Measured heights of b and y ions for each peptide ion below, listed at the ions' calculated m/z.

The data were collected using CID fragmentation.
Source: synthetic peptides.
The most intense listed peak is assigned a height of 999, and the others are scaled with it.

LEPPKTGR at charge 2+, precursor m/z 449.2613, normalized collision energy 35
655.389:150 [y6]
558.336:30 [y5]
328.198:999 [y6^2]
279.672:20 [y5^2]
243.134:50 [b2]

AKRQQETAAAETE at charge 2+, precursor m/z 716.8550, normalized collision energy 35
1233.571:30 [y11]
1184.602:150 [b11]
1055.559:310 [b10]
984.522:370 [b9]
913.485:260 [b8]
842.448:110 [b7]
821.352:20 [y8]
741.400:180 [b6]
692.310:80 [y7]
681.336:30 [y12^2]
643.328:999 [b12^2]
617.289:30 [y11^2]
612.358:80 [b5]
592.805:829 [b11^2]
591.262:30 [y6]
528.283:210 [b10^2]
520.225:50 [y5]
492.765:140 [b9^2]
484.299:80 [b4]
457.246:50 [b8^2]
449.188:30 [y4]
378.151:10 [y3]
249.108:70 [y2]

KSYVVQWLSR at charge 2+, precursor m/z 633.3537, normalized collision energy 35
1137.605:999 [y9]
1091.588:50 [b9]
1050.573:420 [y8]
1004.556:110 [b8]
891.472:50 [b7]
887.510:360 [y7]
788.441:729 [y6]
705.393:70 [b6]
689.373:420 [y5]
577.334:150 [b5]
569.306:10 [y9^2]
561.314:260 [y4]
525.790:20 [y8^2]
478.266:110 [b4]
379.198:20 [b3]
375.235:80 [y3]
262.151:90 [y2]
216.134:50 [b2]